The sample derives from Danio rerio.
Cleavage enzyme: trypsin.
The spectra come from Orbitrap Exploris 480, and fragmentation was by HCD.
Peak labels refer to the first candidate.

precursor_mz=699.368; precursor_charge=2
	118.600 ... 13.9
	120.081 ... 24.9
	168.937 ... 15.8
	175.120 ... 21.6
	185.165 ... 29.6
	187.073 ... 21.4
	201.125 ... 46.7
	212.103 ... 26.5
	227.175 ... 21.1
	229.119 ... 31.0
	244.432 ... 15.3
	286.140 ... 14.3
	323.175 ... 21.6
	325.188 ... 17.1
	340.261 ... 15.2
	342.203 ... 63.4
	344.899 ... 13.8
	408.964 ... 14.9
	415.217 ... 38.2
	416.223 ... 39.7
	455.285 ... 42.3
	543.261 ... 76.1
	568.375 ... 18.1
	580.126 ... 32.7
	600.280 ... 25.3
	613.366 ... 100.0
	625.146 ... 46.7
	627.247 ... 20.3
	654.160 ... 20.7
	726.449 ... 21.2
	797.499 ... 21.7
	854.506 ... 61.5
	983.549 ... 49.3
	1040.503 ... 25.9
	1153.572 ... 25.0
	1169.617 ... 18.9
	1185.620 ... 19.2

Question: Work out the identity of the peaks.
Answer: y1 = 175.12, a2 = 201.13, b2 = 229.12, b3 = 286.14, int(LEV) = 342.20, y5 = 613.37, y6 = 726.45, y7 = 797.50, y8 = 854.51, y9 = 983.55, y11 = 1169.62

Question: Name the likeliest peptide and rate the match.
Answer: DLGEEGAIPLEVR, probability 0.99

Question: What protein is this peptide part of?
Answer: Methanethiol oxidase (selenbp1, Q6PHD9), residues 243 to 255.